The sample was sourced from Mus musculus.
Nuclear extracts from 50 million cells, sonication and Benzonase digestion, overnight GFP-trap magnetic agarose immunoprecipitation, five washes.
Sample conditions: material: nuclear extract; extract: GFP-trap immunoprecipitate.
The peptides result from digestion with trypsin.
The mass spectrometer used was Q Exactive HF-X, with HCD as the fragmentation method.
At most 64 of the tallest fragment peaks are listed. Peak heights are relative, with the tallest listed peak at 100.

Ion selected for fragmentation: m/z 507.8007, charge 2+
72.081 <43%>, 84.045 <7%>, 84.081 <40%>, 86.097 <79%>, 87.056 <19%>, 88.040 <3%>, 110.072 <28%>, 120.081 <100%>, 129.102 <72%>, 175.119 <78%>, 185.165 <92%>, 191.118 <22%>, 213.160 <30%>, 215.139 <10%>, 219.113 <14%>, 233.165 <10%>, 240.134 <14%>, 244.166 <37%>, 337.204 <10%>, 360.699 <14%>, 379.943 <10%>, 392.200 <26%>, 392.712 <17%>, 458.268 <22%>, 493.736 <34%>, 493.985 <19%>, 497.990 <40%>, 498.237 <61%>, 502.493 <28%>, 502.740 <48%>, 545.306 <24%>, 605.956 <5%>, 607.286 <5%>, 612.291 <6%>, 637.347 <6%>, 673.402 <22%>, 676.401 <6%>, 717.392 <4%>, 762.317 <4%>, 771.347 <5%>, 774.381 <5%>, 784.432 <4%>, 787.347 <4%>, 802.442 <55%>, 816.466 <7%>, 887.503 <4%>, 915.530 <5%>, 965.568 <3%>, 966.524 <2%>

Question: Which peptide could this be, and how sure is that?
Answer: VIEKQLER (firm, 99%)

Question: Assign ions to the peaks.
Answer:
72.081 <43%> imm(V), 84.045 <7%> imm(E-H2O), 84.081 <40%> imm(K-NH3), 86.097 <79%> imm(L/I), 87.056 <19%> ?, 88.040 <3%> ?, 110.072 <28%> ?, 120.081 <100%> ?, 129.102 <72%> ?, 175.119 <78%> y1, 185.165 <92%> a2, 191.118 <22%> ?, 213.160 <30%> b2, 215.139 <10%> ?, 219.113 <14%> ?, 233.165 <10%> ?, 240.134 <14%> ?, 244.166 <37%> ?, 337.204 <10%> y5(2+), 360.699 <14%> ?, 379.943 <10%> ?, 392.200 <26%> ?, 392.712 <17%> ?, 458.268 <22%> y7(2+), 493.736 <34%> ?, 493.985 <19%> ?, 497.990 <40%> ?, 498.237 <61%> ?, 502.493 <28%> ?, 502.740 <48%> ?, 545.306 <24%> y4, 605.956 <5%> ?, 607.286 <5%> ?, 612.291 <6%> ?, 637.347 <6%> ?, 673.402 <22%> y5, 676.401 <6%> ?, 717.392 <4%> ?, 762.317 <4%> ?, 771.347 <5%> ?, 774.381 <5%> ?, 784.432 <4%> y6-H2O, 787.347 <4%> ?, 802.442 <55%> y6, 816.466 <7%> ?, 887.503 <4%> ?, 915.530 <5%> y7, 965.568 <3%> ?, 966.524 <2%> ?

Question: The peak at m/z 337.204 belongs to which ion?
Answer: Assignment for m/z 337.204: y5(2+), i.e. the last 5 residues (KQLER), charge 2+.

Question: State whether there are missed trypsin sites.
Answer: Yes, 1: after K4.